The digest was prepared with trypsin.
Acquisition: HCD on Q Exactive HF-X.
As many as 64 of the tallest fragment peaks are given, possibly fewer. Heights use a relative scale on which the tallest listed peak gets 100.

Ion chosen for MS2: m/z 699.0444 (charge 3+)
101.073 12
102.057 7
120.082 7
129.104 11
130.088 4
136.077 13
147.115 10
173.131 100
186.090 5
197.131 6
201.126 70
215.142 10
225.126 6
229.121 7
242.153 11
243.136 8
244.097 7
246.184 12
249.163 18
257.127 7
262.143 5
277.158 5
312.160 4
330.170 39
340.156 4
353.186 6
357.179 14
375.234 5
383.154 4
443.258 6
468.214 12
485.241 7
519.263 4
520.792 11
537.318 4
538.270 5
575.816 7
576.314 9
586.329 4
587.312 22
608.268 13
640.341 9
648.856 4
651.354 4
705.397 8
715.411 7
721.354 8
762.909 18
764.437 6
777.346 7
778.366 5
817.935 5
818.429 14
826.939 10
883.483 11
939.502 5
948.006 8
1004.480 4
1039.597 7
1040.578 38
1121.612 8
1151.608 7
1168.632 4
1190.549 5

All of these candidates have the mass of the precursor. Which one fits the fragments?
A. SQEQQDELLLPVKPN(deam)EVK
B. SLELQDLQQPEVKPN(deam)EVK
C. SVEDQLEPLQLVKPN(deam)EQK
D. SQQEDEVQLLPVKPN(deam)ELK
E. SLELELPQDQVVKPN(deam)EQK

B fits best.

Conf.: 95%
Peak labels:
ion	m/z
immonium Q	101.073
immonium E	102.057
y(1)-H2O	129.104
y(1)-NH3	130.088
y(1)	147.115
a(2)	173.131
b(2)	201.126
LE-CO internal	215.142
LE-H2O internal	225.126
DL internal	229.121
LQ internal	242.153
LE internal	243.136
QD internal	244.097
y(2)	246.184
QQ internal	257.127
b(3)-H2O	312.160
b(3)	330.170
LQD internal	357.179
y(3)	375.234
b(4)	443.258
QDLQ internal	485.241
y(9)²⁺	520.792
y(10)-H2O²⁺	575.816
y(10)-NH3²⁺	576.314
y(5)	587.312
y(11)-NH3²⁺	640.341
y(11)²⁺	648.856
y(12)²⁺	705.397
y(6)	715.411
y(13)²⁺	762.909
y(14)-H2O²⁺	817.935
y(14)-NH3²⁺	818.429
y(14)²⁺	826.939
y(15)²⁺	883.483
y(16)-NH3²⁺	939.502
y(16)²⁺	948.006
y(9)	1040.578
y(10)-NH3	1151.608
y(10)	1168.632